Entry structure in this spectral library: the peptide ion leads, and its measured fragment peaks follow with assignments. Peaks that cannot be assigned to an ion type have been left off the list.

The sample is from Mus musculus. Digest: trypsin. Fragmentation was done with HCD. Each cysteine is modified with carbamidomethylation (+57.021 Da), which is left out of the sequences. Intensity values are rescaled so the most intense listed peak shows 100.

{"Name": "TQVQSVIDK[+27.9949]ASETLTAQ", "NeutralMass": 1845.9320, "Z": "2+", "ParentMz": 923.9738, "data": {"101.071": [8.3, "immonium Q"], "130.050": [28.2, "y(1)-NH3"], "147.076": [100.0, "y(1)"], "173.092": [6.3, "int. TA"], "187.144": [6.2, "int. TL-CO"], "197.128": [4.7, "int. TL-H2O"], "201.087": [10.9, "y(2)-NH3"], "215.139": [7.0, "int. TL"], "218.113": [51.9, "y(2)"], "228.134": [8.2, "int. QV"], "230.113": [63.9, "b(2)"], "272.124": [4.7, "int. DK[+27.9949]"], "298.176": [12.1, "int. TLT-H2O"], "300.119": [10.1, "int. SET-H2O"], "316.186": [4.4, "int. TLT"], "318.129": [4.9, "int. SET"], "319.161": [20.8, "y(3)"], "329.181": [24.8, "b(3)"], "343.161": [6.7, "int. DK[+27.9949]A"], "385.208": [5.0, "int. IDK[+27.9949]"], "414.235": [4.4, "y(4)-H2O"], "432.245": [6.6, "y(4)"], "456.245": [5.5, "int. IDK[+27.9949]A"], "457.240": [11.3, "b(4)"], "514.274": [8.7, "b(9)^2+"], "526.262": [8.2, "b(5)-H2O"], "527.244": [4.4, "b(5)-NH3"], "533.292": [6.0, "y(5)"], "544.272": [8.9, "b(5)"], "549.792": [7.3, "b(10)^2+"], "625.330": [16.8, "b(6)-H2O"], "626.311": [5.5, "b(6)-NH3"], "643.340": [16.4, "b(6)"], "738.415": [6.5, "b(7)-H2O"], "756.425": [12.6, "b(7)"], "871.453": [6.1, "b(8)"], "1009.529": [5.3, "b(9)-H2O"], "1027.540": [9.5, "b(9)"], "1080.565": [5.8, "b(10)-H2O"], "1098.577": [11.9, "b(10)"], "1397.686": [5.3, "b(13)-H2O"]}}
Estimated probability: 90%

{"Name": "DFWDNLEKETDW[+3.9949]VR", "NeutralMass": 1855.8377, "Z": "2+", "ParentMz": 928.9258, "data": {"120.081": [6.1, "immonium F"], "159.092": [100.0, "immonium W"], "175.119": [21.3, "y(1)"], "200.139": [3.6, "int. NL-CO"], "228.134": [3.9, "int. NL"], "230.077": [3.7, "int. DN"], "235.108": [37.7, "a(2)"], "263.103": [14.7, "b(2)"], "274.188": [5.5, "y(2)"], "302.114": [12.0, "int. WD"], "306.160": [2.3, "int. FW-CO"], "334.155": [2.8, "int. FW"], "343.162": [2.6, "int. DNL"], "416.157": [10.5, "int. WDN"], "447.235": [9.8, "y(3)-NH3"], "449.182": [11.0, "b(3)"], "464.262": [35.4, "y(3)"], "564.209": [9.3, "b(4)"], "579.289": [8.4, "y(4)"], "590.304": [2.6, "y(9)^2+"], "638.814": [2.5, "y(10)-NH3^2+"], "647.326": [14.2, "y(10)^2+"], "661.225": [3.6, "b(5)-NH3"], "678.252": [6.4, "b(5)"], "680.337": [26.1, "y(5)"], "704.840": [11.9, "y(11)^2+"], "774.309": [3.6, "b(6)-NH3"], "789.368": [7.2, "y(12)-NH3^2+"], "791.330": [8.6, "b(6)"], "797.879": [21.4, "y(12)^2+"], "809.380": [38.1, "y(6)"], "871.413": [8.0, "y(13)^2+"], "871.915": [11.7, "y(13)^2+ isotope"], "903.349": [2.2, "b(7)-NH3"], "919.922": [7.3, "p-H2O^2+"], "920.422": [12.2, "p-NH3^2+"], "937.474": [42.3, "y(7)"], "1048.507": [6.8, "y(8)-H2O"], "1066.517": [51.7, "y(8)"], "1177.514": [3.2, "b(9)"], "1179.602": [20.3, "y(9)"], "1276.619": [7.5, "y(10)-NH3"], "1293.645": [19.8, "y(10)"], "1391.647": [11.9, "y(11)-NH3"], "1393.604": [3.9, "b(11)"], "1408.671": [28.2, "y(11)"], "1577.728": [3.2, "y(12)-NH3"], "1594.752": [6.0, "y(12)"]}}
Estimated probability: 90%

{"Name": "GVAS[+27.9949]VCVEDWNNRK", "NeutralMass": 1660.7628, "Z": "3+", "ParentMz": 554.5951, "data": {"129.102": [100.0, "a(2)"], "130.086": [7.3, "y(1)-NH3"], "133.043": [16.8, "immonium C(cam)"], "147.113": [13.9, "y(1)"], "157.097": [27.5, "b(2)"], "228.134": [4.2, "b(3)"], "446.171": [4.0, "int. AS[+27.9949]VC"], "530.762": [4.0, "y(8)^2+"], "531.300": [5.5, "y(4)"], "610.778": [13.2, "y(9)^2+"], "660.312": [5.8, "y(10)^2+"], "708.820": [4.8, "y(11)-H2O^2+"], "717.379": [13.4, "y(5)"], "717.826": [3.8, "y(11)^2+"], "753.344": [12.8, "y(12)^2+"], "832.406": [13.3, "y(6)"], "944.425": [3.5, "y(7)-NH3"], "961.449": [29.3, "y(7)"], "1060.517": [15.6, "y(8)"], "1220.549": [9.0, "y(9)"]}}
Estimated probability: 90%

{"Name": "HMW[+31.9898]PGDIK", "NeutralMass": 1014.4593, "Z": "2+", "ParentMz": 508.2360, "data": {"110.071": [100.0, "immonium H"], "129.102": [86.0, "y(1)-H2O"], "130.086": [48.4, "y(1)-NH3"], "147.113": [92.1, "y(1)"], "241.112": [6.0, "a(2)"], "260.197": [37.4, "y(2)"], "269.107": [20.8, "b(2)"], "375.224": [5.3, "y(3)"], "469.165": [13.6, "b(3)-H2O"], "487.176": [13.6, "b(3)"], "529.298": [15.5, "y(5)"], "730.336": [6.0, "y(6)-NH3"], "756.277": [31.1, "b(6)"], "878.408": [7.8, "y(7)"]}}
Estimated probability: 90%